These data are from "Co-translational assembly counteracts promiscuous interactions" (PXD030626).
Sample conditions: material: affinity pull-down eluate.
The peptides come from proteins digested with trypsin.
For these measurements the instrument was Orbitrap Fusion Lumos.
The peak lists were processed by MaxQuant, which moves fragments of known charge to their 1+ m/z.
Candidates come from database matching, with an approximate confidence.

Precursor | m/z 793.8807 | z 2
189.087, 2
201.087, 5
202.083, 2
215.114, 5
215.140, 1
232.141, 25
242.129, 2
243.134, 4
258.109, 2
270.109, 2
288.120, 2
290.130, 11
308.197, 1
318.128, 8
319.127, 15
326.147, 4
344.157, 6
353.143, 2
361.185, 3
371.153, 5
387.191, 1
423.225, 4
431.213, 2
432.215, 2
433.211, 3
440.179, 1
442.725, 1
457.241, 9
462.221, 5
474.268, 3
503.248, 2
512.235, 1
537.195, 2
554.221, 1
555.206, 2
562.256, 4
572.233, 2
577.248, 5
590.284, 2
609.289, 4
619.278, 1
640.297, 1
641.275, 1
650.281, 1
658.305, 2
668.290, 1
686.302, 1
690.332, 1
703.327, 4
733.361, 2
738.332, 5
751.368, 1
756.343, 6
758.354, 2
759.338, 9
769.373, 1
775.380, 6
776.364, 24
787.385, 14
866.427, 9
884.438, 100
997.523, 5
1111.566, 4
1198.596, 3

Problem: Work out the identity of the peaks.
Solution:
y4+ 462.221
y5+ +D 577.248
y6+ +L 690.332
y7+ +P 787.385
y8+ +P 884.438
y8++ 442.725
y9+ +I 997.523
y10+ +N 1111.566
y11+ +S 1198.596
b2+ +AE 201.087
b3+ +S 288.120
b7+ 703.327
y3-H2O+ 387.191
y7-H2O+ 769.373
y8-H2O+ 866.427
b3-H2O+ 270.109
b4-H2O+ 371.153
b6-H2O+ 572.233
b7-NH3+ 686.302
int. ST 189.087
int. SN 202.083
int. IPP 308.197
int. EST 318.128
int. PPLD 423.225
int. PLDGE 512.235
int. PPLDGE 609.289
int. PLDGEE 641.275

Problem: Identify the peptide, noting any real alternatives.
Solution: AESTSNIPPLDGEEK
ID confidence: very strong
Could also be: none

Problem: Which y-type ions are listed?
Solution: y4, y5, y6, y7, y8, y9, y10 and y11.

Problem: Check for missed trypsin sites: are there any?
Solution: There are none.

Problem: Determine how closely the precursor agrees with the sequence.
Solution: The calculated m/z is 793.8808, so the error is -0.2 ppm.

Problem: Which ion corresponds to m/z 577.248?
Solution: m/z: 577.248 | Ion: y5+ | Description: the last 5 residues (DGEEK), charge 1+